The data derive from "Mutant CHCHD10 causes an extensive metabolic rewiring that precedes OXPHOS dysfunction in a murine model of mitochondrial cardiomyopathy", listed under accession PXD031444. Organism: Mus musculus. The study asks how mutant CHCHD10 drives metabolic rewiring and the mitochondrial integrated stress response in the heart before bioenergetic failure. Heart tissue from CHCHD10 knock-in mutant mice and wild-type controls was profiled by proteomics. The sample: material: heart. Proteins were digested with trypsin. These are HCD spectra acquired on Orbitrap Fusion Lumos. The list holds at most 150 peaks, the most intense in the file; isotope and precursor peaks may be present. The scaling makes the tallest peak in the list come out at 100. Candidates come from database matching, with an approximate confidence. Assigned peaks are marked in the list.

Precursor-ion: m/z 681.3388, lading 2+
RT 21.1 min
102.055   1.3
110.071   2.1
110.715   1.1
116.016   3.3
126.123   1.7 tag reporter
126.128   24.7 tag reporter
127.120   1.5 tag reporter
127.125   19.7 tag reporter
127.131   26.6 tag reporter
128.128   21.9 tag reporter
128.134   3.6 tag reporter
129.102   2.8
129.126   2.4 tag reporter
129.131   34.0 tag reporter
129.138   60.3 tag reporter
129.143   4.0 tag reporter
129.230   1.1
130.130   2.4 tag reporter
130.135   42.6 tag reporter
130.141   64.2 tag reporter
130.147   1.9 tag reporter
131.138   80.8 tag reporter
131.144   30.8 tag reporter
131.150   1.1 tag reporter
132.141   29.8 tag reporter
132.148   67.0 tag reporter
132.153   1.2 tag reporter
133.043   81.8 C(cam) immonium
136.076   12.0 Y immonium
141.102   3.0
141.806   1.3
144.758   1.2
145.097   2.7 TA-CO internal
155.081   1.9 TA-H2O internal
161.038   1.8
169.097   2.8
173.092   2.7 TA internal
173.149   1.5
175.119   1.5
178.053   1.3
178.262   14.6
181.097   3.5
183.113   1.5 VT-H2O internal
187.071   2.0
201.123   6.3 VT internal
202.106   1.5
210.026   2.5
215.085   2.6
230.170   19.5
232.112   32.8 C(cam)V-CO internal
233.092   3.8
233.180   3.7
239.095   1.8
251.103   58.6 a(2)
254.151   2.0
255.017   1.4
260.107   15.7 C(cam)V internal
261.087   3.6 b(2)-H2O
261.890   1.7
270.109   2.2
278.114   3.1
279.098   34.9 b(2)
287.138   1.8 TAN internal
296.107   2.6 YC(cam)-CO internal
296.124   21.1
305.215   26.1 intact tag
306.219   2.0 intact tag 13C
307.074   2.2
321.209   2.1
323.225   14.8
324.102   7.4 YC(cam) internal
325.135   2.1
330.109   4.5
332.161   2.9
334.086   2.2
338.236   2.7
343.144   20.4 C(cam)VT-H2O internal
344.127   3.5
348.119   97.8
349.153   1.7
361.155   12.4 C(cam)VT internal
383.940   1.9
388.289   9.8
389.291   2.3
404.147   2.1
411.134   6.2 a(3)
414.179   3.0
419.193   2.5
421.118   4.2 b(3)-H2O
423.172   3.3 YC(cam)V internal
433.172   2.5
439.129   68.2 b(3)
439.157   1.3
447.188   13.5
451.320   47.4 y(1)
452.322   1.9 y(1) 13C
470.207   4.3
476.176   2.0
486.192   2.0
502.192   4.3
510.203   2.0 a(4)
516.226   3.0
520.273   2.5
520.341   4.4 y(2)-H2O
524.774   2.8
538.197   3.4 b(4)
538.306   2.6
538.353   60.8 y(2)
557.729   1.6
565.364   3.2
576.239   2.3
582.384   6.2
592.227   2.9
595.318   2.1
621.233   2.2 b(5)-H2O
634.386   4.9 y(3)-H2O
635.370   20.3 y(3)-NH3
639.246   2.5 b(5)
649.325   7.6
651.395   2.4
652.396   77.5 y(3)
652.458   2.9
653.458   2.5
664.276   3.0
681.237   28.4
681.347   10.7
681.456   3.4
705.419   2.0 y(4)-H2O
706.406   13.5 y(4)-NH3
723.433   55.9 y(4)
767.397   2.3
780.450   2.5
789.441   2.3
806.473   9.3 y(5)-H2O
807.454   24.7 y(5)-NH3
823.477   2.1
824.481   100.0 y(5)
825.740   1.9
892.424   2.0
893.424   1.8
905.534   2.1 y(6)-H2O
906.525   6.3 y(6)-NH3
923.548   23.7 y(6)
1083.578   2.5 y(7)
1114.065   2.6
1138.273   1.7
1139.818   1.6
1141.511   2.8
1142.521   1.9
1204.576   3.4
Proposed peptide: DYC(cam)VTANSK(tmtpro)
Match probability: 0.99
Mods: carbamidomethylation on C3 and a TMTpro tag on K9; Elemental formula: C51[13C]7H93N13[15N]2O20S; Calculated mass: 1360.6618 Da; Precursor error: +0.9 ppm; Explained intensity: 77%; Bonds covered: 7 of 8; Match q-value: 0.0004; Precursor neutral mass: 1360.663 Da; Order not shown by the fragments: D1-Y2